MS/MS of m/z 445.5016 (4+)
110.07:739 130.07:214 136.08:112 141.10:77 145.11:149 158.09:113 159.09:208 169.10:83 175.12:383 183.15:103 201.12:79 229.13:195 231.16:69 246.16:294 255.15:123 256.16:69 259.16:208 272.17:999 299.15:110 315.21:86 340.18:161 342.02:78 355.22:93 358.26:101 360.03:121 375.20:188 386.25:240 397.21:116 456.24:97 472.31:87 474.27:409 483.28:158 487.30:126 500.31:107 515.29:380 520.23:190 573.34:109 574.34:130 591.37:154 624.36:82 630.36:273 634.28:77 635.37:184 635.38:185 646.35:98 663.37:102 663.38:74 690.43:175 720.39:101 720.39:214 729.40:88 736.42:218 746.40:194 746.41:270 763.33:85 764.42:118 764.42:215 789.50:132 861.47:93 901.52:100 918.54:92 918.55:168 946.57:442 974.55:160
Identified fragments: 175.12 is y1+ | 272.17 is y2+ | 500.31 is b3+ | 663.37 is b4+ | 764.42 is b5+ | 861.47 is b6+ | 974.55 is b7+ | 158.09 is y1-NH3+ | 255.15 is y2-NH3+ | 355.22 is b2-NH3+ | 483.28 is b3-NH3+ | 646.35 is b4-NH3+ | 746.41 is b5-H2O+ | 472.31 is a3+ | 635.38 is a4+ | 736.42 is a5+ | 397.21 is PAID internal | 110.07 is imm. H | 136.08 is imm. Y
Candidate peptides:
* (+144.10)-RAQYTPIHPAIDPR (confidence 99%)
Formula: C77[13C]3H127N24[15N]O21
Precursor error: +3.6 ppm
Backbone bonds with an ion: 7 of 13
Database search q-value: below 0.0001
Source protein: Phosphoribosyl transferase (DN052_11745, A0A2W1KH26)
Protein positions: 112-125
Taxon: Acidithiobacillus ferrooxidans
Measured neutral mass: 1777.977 Da

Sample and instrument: Organism(s): Acidithiobacillus ferrooxidans ATCC 53993. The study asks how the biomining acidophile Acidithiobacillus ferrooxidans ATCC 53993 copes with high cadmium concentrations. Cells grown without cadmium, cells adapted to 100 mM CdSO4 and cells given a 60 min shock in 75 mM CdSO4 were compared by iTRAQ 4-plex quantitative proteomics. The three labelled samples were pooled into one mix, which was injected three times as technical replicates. Recorded for this sample: strain: ATCC 53993; material: cells; itraq mix: control (114), adapted to 100 mM CdSO4 (115), 60 min shock in 75 mM CdSO4 (116). Peptides were generated by digestion with trypsin. Which instrument? TripleTOF 5600.